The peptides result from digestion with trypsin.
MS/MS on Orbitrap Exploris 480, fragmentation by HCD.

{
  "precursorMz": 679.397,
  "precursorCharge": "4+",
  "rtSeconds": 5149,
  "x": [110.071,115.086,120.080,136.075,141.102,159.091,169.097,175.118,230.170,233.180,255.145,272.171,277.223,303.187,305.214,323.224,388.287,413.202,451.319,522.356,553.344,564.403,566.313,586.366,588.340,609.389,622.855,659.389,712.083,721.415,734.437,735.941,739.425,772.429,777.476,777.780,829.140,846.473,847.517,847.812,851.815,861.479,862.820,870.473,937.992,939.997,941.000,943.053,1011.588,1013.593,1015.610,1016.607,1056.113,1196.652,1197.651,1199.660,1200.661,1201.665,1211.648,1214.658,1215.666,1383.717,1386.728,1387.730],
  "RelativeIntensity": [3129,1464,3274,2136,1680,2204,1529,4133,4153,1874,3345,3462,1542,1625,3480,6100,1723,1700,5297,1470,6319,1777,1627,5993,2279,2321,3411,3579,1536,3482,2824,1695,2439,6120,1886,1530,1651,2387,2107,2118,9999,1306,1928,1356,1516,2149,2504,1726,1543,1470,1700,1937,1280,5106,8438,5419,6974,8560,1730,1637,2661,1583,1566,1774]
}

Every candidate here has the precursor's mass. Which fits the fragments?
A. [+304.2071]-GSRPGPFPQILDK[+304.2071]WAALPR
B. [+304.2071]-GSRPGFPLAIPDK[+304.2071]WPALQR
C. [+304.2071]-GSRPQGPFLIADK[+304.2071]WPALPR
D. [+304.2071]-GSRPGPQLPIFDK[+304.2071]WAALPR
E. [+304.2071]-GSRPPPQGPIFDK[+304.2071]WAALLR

The answer is [+304.2071]-GSRPQGPFLIADK[+304.2071]WPALPR, option C. Per candidate, the matched b and y ions number 3 for A, 3 for B, 13 for C, 3 for D and 2 for E.

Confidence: very strong
Ion assignments: 120.080 = imm F; 159.091 = imm W; 175.118 = y_1; 255.145 = y_2-NH3; 272.171 = y_2; 303.187 = b_3++; 305.214 = cleaved tag; 553.344 = y_5; 566.313 = b_8++; 586.366 = y_7++; 588.340 = b_3-NH3; 622.855 = b_9++; 659.389 = b_13+++; 721.415 = b_14+++; 735.941 = y_10++; 739.425 = y_6; 772.429 = b_12++; 870.473 = b_6-NH3; 943.053 = y_14++